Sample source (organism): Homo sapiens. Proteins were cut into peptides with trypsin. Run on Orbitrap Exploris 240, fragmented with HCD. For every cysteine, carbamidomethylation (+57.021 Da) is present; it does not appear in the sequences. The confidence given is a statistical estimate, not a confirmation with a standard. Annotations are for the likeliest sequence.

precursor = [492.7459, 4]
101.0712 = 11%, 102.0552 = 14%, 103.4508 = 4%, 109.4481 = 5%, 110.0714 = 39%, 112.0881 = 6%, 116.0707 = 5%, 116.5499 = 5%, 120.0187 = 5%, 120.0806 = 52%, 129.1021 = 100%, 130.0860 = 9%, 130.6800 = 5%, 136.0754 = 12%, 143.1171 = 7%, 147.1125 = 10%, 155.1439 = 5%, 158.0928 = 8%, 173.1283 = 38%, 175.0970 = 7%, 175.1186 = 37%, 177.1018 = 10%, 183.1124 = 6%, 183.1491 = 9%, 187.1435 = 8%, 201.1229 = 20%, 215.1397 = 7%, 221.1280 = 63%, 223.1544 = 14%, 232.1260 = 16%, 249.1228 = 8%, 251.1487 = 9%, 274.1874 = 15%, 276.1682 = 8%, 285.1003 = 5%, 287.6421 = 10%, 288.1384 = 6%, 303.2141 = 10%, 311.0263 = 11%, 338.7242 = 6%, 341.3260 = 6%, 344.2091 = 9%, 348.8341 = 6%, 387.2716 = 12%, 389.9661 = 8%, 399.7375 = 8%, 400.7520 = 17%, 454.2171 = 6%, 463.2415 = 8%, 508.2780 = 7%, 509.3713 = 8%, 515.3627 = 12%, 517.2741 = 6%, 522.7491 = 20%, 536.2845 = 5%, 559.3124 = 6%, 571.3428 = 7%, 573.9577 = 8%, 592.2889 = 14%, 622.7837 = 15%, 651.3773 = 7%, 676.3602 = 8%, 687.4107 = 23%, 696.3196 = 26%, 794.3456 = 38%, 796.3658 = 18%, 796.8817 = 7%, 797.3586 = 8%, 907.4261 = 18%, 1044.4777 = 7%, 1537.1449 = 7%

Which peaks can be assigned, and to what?
y1 = 175.12 | y2 = 303.21 | y3 = 463.24 | y3^2 = 232.13 | y4 = 592.29 | y6 = 794.35 | y7 = 907.43 | y7^2 = 454.22 | y8 = 1044.48 | y8^2 = 522.75 | y8^3 = 348.83 | y10^2 = 622.78 | y11^2 = 696.32 | y13^2 = 796.37 | y14^3 = 573.96 | b2 = 249.12 | y1-NH3 = 158.09 | y4-H2O^2 = 287.64 | y4-NH3^2 = 288.14 | a2 = 221.13 | internal TV-CO = 173.13 | internal TV-H2O = 183.11 | internal TV = 201.12 | internal HI-CO = 223.15 | internal HI = 251.15 | internal FK = 276.17 | imm(E) = 102.06 | imm(H) = 110.07 | imm(R-NH3) = 112.09 | imm(F) = 120.08

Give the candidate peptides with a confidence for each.
TFKTVFAEHISDECKR - near certain

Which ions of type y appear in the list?
y1, y2, y3, y4, y6, y7, y8, y10, y11, y13 and y14.

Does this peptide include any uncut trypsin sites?
Missed cleavages: 2; C-terminal to K3 and K15.

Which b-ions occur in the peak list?
b2.

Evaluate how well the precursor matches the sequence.
The error is -1.3 ppm relative to the theoretical m/z of 492.7466.